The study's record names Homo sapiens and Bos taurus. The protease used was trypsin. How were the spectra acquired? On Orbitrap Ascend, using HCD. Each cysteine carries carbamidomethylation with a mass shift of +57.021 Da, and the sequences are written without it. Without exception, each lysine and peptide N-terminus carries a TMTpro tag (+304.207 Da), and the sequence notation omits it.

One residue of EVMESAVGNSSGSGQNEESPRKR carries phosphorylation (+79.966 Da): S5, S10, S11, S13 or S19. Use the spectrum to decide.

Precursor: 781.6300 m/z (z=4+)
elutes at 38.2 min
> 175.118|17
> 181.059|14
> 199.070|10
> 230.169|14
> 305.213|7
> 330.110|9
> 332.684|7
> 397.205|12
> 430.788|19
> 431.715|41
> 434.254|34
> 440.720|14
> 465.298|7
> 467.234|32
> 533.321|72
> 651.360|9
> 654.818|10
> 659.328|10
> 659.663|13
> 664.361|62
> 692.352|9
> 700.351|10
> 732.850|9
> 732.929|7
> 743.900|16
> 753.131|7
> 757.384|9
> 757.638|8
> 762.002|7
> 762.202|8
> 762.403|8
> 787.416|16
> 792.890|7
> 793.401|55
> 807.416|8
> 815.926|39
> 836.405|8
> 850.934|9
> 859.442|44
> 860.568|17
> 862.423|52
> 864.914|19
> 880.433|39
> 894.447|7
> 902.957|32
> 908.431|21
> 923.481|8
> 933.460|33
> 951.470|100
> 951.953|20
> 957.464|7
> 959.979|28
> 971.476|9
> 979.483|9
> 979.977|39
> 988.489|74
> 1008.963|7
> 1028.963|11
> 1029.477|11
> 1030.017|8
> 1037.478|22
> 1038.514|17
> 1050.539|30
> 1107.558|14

It is on S19, making the peptide EVMESAVGNSSGSGQNEES(ph)PRKR. The modification must be on S19, not on S13, to fit y8^3 at 467.234, y8^2 at 700.351 and y10^2 at 792.890. It is S19, and not S11, that fits y8^3 at 467.234, y8^2 at 700.351 and y12^2 at 864.914. y8^3 at 467.234, y12^2 at 864.914 and y13^2 at 908.431 can be explained by S19 but not by S10.

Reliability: very high, 99%
Fragment ions: y1 = 175.118, y4 = 860.568, y4^2 = 430.788, y8^2 = 700.351, y8^3 = 467.234, y10^2 = 792.890, y11^2 = 836.405, y12^2 = 864.914, y13^2 = 908.431, y14^2 = 951.953, y15^2 = 1008.963, y16^2 = 1037.478, b1 = 434.254, b2 = 533.321, b3 = 664.361, b4 = 793.401, b5 = 880.433, b6 = 951.470, b7 = 1050.539, b8 = 1107.558, y5-98^2 = 465.298, y8-98^2 = 651.360, y10-98^2 = 743.900, y11-98^2 = 787.416, y12-98^2 = 815.926, y13-98^2 = 859.442, y14-98^2 = 902.957, y15-98^2 = 959.979, y16-98^2 = 988.489, y16-17^2 = 1028.963, b5-18 = 862.423, b6-18 = 933.460, a6 = 923.481, whole tag = 305.213